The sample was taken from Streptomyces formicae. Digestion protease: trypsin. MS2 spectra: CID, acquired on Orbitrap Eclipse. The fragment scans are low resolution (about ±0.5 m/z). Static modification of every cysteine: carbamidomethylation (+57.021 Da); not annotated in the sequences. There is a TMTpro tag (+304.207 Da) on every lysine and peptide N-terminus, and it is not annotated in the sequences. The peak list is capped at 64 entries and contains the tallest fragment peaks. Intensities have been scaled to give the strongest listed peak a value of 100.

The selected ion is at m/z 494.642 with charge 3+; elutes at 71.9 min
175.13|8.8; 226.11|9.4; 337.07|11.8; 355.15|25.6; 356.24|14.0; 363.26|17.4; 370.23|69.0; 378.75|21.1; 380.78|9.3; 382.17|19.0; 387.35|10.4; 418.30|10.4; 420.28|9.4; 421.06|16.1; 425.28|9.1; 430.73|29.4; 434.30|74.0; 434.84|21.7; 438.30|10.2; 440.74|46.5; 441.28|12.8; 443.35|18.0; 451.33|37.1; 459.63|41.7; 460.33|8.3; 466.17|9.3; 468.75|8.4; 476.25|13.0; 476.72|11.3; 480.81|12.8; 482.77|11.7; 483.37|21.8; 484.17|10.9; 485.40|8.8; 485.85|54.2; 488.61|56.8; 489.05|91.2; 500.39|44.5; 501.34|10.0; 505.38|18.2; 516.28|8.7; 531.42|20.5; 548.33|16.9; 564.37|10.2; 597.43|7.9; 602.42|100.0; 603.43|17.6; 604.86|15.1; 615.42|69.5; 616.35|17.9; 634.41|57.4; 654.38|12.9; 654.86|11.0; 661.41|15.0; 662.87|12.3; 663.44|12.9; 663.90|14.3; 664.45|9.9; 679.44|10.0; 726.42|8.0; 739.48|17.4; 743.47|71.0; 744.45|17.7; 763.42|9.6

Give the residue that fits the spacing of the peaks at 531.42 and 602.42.
A difference of 71.00 is observed; it matches alanine (A), residue mass 71.04.

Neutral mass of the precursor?
1480.904 Da, calculated as (m/z − 1.00728) × 3.

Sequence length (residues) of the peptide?
The peptide is 10 residues long.

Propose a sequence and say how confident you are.
LLAHQDLLVR [firm]

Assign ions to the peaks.
y1 175.13
b4 2+ or y3-NH3 370.23
y3 387.35
b1 418.30
b5 2+ 434.30
y7 2+ 440.74
y8 2+ 476.25
p-H2O 3+ 489.05
y4 500.39
y4 13C 501.34
b2 531.42
b7 2+ 548.33
y5-H2O 597.43
b3 602.42
b3 13C 603.43
b8 2+ 604.86
y5 615.42
y5 13C 616.35
b9 2+ 654.38
b4 739.48
y6 743.47
y6 13C 744.45

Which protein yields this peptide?
Glutamate-binding protein of ABC transporter system (KY5_5909c, A0A291QHD0), residues 123 to 132.

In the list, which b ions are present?
b1, b2, b3, b4, b5, b7, b8 and b9.

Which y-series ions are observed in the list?
y1, y3, y4, y5, y6, y7 and y8.

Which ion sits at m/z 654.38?
The peak at m/z 654.38 is assigned to b9 2+, which represents the first 9 residues (LLAHQDLLV), charge 2+.